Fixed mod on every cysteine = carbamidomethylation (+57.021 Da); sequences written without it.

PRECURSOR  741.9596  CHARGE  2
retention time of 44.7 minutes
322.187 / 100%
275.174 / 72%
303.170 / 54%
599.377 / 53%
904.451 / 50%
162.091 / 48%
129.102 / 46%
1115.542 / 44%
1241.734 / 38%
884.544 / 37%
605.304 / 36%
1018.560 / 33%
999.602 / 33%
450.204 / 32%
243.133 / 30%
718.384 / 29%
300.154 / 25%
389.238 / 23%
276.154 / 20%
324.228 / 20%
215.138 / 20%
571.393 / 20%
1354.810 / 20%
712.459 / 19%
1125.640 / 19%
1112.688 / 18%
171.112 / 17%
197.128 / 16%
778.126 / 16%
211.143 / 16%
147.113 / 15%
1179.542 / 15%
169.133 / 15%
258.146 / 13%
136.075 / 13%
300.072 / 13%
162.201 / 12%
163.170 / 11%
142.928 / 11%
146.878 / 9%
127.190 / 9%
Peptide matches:
* KIEISSILPIIEK	0.99
Elemental formula: C69H123N15O20
Bonds covered: 9 of 12
Source protein: DUF6377 domain-containing protein (Fjoh_4332, A5FBS1)
Position in protein: 303-315
Taxon: Flavobacterium johnsoniae
Measured neutral mass: 1481.905 Da
Stretches of unproven order: S5-I7, P9-I10
Marked peaks:
147.113	y1
276.154	y2
389.238	y3
599.377	y5
712.459	y6
999.602	y9
1112.688	y10
1241.734	y11
1354.810	y12
884.544	b8
129.102	y1-H2O
258.146	y2-H2O
324.228	internal ILP

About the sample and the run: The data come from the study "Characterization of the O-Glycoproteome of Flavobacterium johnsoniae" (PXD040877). Source organism: Flavobacterium johnsoniae UW101. The sample: strain: UW101; extract: SDS-PAGE gel bands, trypsin digest. Peptides were generated by digestion with trypsin. Data were collected on Orbitrap Fusion Lumos.